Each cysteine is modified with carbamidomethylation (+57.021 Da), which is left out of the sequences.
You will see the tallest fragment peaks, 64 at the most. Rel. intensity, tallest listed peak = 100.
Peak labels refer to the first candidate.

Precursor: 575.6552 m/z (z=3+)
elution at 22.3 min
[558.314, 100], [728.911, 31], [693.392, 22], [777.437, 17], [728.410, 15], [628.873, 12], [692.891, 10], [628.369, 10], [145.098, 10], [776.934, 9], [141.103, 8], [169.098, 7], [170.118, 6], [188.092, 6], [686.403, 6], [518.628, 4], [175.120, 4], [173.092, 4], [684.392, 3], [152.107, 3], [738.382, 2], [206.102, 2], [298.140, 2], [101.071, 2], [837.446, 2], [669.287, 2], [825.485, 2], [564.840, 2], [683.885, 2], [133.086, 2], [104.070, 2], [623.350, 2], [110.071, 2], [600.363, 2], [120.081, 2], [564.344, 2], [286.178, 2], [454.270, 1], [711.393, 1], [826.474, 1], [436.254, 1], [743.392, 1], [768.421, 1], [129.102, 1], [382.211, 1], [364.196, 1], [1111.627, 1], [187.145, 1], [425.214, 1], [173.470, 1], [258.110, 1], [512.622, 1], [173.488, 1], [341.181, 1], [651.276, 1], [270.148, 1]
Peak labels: 175.12 y_1, 686.40 y_6, 564.34 y_9 2+, 628.37 y_11 2+, 692.89 y_12 2+, 728.41 y_13 2+, 776.93 y_14 2+, 173.09 b_2, 270.15 b_3, 341.18 b_4, 825.49 y_7-NH3, 683.89 y_12-H2O 2+, 768.42 y_14-NH3 2+, 693.39 b_14-H2O 2+, 145.10 a_2, 258.11 AEG internal, 298.14 PAE internal, 120.08 immonium F, 564.84 y_9 2+ isotope, 628.87 y_11 2+ isotope
Proposed sequence: TAPAEGAAK(hib)RPPGLFR (prob. 40%)
Measured neutral mass: 1723.944 Da

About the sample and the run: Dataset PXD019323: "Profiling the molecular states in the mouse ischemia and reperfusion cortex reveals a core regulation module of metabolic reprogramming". The material is from Mus musculus. enzyme=trypsin. Acquisition: HCD on Q Exactive Plus.